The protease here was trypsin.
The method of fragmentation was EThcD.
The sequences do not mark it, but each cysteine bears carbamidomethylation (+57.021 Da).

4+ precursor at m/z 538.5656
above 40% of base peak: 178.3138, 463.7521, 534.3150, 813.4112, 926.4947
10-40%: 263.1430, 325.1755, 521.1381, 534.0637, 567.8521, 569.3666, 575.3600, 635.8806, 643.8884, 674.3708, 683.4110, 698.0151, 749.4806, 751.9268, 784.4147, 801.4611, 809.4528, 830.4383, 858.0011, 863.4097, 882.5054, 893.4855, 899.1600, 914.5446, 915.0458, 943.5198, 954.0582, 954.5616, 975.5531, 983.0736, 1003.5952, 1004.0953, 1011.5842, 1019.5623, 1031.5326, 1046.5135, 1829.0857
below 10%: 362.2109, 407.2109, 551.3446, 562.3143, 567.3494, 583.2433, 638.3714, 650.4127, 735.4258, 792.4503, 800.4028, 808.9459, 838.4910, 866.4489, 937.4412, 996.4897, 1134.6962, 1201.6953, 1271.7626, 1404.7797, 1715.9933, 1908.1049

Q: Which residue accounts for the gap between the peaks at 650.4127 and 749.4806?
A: The distance between the peaks is 99.0679, which fits the residue mass of valine (V), 99.0684.

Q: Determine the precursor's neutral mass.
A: Mass (neutral) 2150.233 Da, computed as (m/z − 1.00728) × 4.

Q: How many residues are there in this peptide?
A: Length: 19 residues.

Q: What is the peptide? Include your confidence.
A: EVLPLNQAHRVEVVLLHGK 99%

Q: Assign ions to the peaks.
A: 575.3600 y10 2+; 643.8884 y11 2+ +H; 325.1755 z3 +HGK; 551.3446 z5 +LL; 650.4127 z6 +V; 749.4806 z7 +V; 567.3494 z10 2+ +RVE; 635.8806 z11 2+ +H; 735.4258 z13 2+ +QA; 792.4503 z14 2+ +N; 954.0582 z17 2+ +LPL; 1003.5952 z18 2+ +V; 569.3666 c5; 683.4110 c6 +N; 882.5054 c8 +QA; 1019.5623 c9 +H; 751.9268 c13 2+; 801.4611 c14 2+ +V; 858.0011 c15 2+ +L; 914.5446 c16 2+ +L; 983.0736 c17 2+ +H; 1134.6962 z10+H; 1271.7626 z11+H; 534.0637 precursor-H2O 4+; 534.3150 precursor-NH3 4+; 915.0458 c16 2+ isotope; 954.5616 z17 2+ isotope; 1004.0953 z18 2+ isotope

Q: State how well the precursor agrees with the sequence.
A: Theory gives m/z 538.5654; the error is then +0.4 ppm.

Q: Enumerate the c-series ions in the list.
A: c5, c6, c8, c9, c13, c14, c15, c16 and c17.